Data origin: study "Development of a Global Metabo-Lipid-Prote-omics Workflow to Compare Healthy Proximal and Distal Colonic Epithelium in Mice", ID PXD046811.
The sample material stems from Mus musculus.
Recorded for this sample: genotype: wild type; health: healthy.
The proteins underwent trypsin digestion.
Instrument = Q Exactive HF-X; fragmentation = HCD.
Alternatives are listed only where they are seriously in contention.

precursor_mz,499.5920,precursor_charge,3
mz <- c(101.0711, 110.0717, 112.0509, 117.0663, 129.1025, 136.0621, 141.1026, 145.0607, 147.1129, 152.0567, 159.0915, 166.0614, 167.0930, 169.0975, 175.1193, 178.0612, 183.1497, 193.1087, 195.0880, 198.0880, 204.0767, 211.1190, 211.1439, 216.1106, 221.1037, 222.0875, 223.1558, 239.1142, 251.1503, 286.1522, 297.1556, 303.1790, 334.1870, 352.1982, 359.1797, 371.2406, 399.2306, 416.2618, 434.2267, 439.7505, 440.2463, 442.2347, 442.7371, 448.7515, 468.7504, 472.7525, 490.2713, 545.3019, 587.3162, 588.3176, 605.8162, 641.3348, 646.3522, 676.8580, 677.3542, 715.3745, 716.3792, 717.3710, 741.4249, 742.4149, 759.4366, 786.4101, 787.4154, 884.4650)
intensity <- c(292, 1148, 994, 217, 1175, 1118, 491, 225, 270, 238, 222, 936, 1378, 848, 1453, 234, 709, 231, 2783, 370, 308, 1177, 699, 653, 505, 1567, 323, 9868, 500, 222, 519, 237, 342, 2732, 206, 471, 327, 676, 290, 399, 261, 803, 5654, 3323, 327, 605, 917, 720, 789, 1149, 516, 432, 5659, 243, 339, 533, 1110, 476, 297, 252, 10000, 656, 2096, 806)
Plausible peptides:
1. GSAAWQEHLKQNK (confidence 70%)
2. GSAAWQHELKQNK (confidence 20%)
Neutral mass: 1495.754 Da
Marked peaks under the best match:
101.07: Imm-Q
110.07: Imm-H
117.07: a2
129.10: y1-H2O
145.06: b2
147.11: y1
159.09: Imm-W
198.09: b3-H2O
439.75: y7-H2O++
448.75: y7++
605.82: y9++
641.33: y10++
676.86: y11++
677.35: y11++ 13C
Apparently also in the isolation window: THLTELQR, charge 2, m/z 499.28; its peaks: y1 175.12, b2 239.11, y2 303.18, b3 352.20, y3 416.26, y4 545.30, y5 646.35, y6 759.44